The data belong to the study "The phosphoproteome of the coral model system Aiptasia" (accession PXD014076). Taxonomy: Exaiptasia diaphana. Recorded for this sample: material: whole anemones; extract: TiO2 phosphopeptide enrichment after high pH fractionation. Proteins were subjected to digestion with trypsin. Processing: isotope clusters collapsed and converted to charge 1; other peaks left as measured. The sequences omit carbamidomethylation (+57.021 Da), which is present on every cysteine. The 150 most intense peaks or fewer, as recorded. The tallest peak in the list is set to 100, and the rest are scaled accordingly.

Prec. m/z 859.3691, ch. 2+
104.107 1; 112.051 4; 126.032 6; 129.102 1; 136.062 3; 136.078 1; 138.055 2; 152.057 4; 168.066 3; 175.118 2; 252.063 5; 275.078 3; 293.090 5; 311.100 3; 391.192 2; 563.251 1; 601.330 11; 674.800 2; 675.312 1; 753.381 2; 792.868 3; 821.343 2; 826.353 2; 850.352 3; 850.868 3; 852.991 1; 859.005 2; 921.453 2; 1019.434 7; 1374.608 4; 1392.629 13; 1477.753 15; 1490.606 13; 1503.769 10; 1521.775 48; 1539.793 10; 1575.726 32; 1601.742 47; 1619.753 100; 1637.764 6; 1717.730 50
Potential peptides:
#1 GGIPTS(+79.97)SRNS(+79.97)PISER	about even
#2 GGIPT(+79.97)SSRNS(+79.97)PISER	less likely
#3 GGIPTSS(+79.97)RNS(+79.97)PISER	less likely
#4 GGIPTS(+79.97)S(+79.97)RNSPISER	less likely
The site of the modification is ambiguous.
Observed mass: 1716.724 Da
Identified fragments, assuming the first:
175.118: y1
391.192: y3
563.251: y9(2+)
601.330: y5
850.352: precursor-18(2+)
1019.434: b10-98
1392.629: y12-98
1490.606: y12
1717.730: precursor